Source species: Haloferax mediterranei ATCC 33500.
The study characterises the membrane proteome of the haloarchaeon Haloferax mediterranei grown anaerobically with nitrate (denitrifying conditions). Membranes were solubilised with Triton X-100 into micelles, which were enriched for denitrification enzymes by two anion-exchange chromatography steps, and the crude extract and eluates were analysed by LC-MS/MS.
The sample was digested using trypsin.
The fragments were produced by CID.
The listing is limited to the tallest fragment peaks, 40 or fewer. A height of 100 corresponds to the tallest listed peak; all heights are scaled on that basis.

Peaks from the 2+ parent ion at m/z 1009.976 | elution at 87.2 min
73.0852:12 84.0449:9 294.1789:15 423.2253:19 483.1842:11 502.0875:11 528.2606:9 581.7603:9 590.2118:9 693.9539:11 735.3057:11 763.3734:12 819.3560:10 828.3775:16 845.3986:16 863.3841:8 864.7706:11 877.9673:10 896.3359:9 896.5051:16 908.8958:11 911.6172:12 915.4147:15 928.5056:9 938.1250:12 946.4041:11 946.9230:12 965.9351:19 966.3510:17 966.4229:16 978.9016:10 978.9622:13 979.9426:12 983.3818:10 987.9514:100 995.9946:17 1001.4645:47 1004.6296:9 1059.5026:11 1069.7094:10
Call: VETPVFTSVGNVVNDEFK, carrying a calcium ion in place of two protons (+37.947 Da) at an undetermined site
Estimated confidence: uncertain, 40%
Measured neutral mass: 2017.937 Da
Peak labels:
E-H2O immonium	84.04
y2	294.18
y3	423.23
y15 2+	845.40
p-NH3 2+	1001.46